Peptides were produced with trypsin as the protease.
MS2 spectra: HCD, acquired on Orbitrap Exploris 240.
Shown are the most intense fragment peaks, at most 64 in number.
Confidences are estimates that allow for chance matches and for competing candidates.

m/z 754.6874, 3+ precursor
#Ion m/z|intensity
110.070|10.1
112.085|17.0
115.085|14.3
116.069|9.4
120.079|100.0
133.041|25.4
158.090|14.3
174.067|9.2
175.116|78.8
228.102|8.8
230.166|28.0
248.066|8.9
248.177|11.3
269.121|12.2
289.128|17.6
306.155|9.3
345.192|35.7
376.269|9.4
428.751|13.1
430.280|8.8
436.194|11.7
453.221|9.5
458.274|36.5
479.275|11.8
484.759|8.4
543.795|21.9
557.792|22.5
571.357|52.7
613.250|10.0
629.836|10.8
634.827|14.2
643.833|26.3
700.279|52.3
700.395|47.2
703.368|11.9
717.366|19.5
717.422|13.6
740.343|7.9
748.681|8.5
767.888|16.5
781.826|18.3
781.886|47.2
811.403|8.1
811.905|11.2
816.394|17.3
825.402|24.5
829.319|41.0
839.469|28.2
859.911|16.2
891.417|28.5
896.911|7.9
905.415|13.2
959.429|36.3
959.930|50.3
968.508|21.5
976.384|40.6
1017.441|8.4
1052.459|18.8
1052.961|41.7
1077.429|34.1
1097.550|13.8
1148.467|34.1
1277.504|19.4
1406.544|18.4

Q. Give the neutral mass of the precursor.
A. 2261.040 Da, obtained as 3 × (m/z − 1.00728).

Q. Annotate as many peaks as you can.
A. 175.12 -> y1 +R, 306.16 -> y2 +M, 453.22 -> y3 +F, 613.25 -> y4 +C[+57.0215], 700.28 -> y5 +S, 829.32 -> y6 +E, 976.38 -> y7 +F, 1077.43 -> y8 +T, 1148.47 -> y9 +A, 1277.50 -> y10 +E, 1406.54 -> y11 +E, 781.83 -> y12^2 +R, 959.43 -> y15^2 +LLE, 345.19 -> b1 +[+229.1629]-D, 458.27 -> b2 +L, 571.36 -> b3 +L, 700.40 -> b4 +E, 428.75 -> b5^2 +R, 557.79 -> b7^2 +EE, 643.83 -> b9^2 +AT, 717.37 -> b10^2 +F, 781.89 -> b11^2 +E, 825.40 -> b12^2 +S, 905.42 -> b13^2 +C[+57.0215], 158.09 -> y1-NH3, 289.13 -> y2-NH3, 436.19 -> y3-NH3, 839.47 -> b5-NH3, 968.51 -> b6-NH3, 484.76 -> b6-NH3^2, 1097.55 -> b7-NH3, 634.83 -> b9-H2O^2, 816.39 -> b12-H2O^2, 430.28 -> a2, 748.68 -> p-H2O^3, 248.07 -> int SC[+57.0215], 112.09 -> immonium R-NH3, 120.08 -> immonium F, 133.04 -> immonium C(cam), 230.17 -> tag ion, 959.93 -> y15^2 13C

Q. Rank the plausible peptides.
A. [+229.1629]-DLLEREEATFESC[+57.0215]FMR
Match confidence: 0.99

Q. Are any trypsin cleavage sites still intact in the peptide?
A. The enzyme failed to cut after R5, giving a count of 1.

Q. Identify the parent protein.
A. Synaptotagmin-12 (Syt12, Q920N7), residues 178 to 193.